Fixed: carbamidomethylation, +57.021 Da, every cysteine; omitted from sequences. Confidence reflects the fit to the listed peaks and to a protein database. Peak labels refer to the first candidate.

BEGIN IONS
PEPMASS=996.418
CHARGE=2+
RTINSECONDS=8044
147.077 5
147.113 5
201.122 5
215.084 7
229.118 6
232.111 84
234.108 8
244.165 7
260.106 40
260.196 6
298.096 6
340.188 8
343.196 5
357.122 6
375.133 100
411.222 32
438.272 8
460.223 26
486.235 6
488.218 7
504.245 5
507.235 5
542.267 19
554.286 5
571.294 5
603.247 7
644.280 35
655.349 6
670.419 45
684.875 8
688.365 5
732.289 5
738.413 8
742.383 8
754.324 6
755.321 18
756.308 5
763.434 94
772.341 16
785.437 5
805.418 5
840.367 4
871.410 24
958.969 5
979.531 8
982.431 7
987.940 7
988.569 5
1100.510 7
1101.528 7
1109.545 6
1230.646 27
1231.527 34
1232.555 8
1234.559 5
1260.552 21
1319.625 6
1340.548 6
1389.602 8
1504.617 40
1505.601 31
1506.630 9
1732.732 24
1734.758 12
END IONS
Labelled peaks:
147.077: y_1
201.122: internal DI-CO
229.118: internal DI
232.111: a_2
234.108: y_2
260.106: b_2
357.122: b_3-H2O
375.133: b_3
460.223: a_4
488.218: b_4
603.247: b_5
644.280: y_5
732.289: b_6
754.324: y_6-H2O
755.321: y_6-NH3
772.341: y_6
871.410: y_7
982.431: y_8-NH3
1100.510: y_9
1260.552: y_10
1389.602: y_11
1504.617: y_12
1732.732: y_14
Top hit: CVDIDECTQVQHLCSQ 0.99
Modified residues: only the fixed ones
Formula: C78H126N24O31S3
Explained intensity: 50%
Backbone bonds with an ion: 11 of 15
Protein: Latent-transforming growth factor beta-binding protein 1 (LTBP1, Q14766)
Residues: 913-928
Species: Homo sapiens
Observed mass: 1990.821 Da
Stretches of unproven order: C1-V2, T8-Q9, H12-C14

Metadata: The sample was obtained from Homo sapiens. Sample conditions: material: peripheral blood mononuclear cell nuclear extract; treatment: none (nuclear proteome); extract: nuclear extract, FASP digest; method: label-free, SAX fractionation; fraction: SAX pH 8. Acquired with HCD fragmentation.